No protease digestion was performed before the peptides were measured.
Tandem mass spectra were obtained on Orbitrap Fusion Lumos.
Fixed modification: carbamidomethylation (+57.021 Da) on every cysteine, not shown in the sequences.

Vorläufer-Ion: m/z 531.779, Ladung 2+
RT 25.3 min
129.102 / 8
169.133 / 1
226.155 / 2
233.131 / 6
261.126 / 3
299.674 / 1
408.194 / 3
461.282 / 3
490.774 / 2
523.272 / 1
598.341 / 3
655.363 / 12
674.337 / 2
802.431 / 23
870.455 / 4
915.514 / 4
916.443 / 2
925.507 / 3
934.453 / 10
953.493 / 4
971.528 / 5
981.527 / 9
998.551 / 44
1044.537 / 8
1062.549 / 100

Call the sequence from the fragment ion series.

The precursor m/z of 531.779 at charge 2+ translates to a neutral mass of 1061.543 Da.

y series | from C-terminus | start H2O + H+ (19.018):
y? 461.282: +442.264 = unidentified residues
y? 598.341: +137.059 = H
y? 655.363: +57.022 = G
y? 802.431: +147.068 = F
y? 915.514: +113.083 = L/I
Step from the final y ion to the whole peptide (MH+): 147.04 = M(+15.99)

The b series is read from the N-terminus and starts from a proton (1.007):
b2 261.126: +260.119 = tentatively L/I + M(+15.99), or P + Y, order unknown
b3 408.194: +147.068 = F
b? 916.443: +508.249 = unidentified residues
Whole peptide (MH+, less water) minus the last b ion: 128.10 = K

The complement of y 461.282 lies 314.17 from b 916.443: tentatively K + W, order unknown

Combined: M(ox)LFGH(314.17 Da)K. These steps give only the mass of each gap. I and L are not distinguished.

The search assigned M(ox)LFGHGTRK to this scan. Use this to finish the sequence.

The gap of 314.17 is GTR, calculated 314.170.
Its calculated mass is 1061.544 Da, and the precursor gives 1061.543.

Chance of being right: 0.99
Peaks accounted for: 1062.549: parent, 802.431: y(7), 655.363: y(6), 129.102: y(1)-H2O, 233.131: a(2), 915.514: y(8), 598.341: y(5), 461.282: y(4), 408.194: b(3), 261.126: b(2), 916.443: b(8), 299.674: y(5)++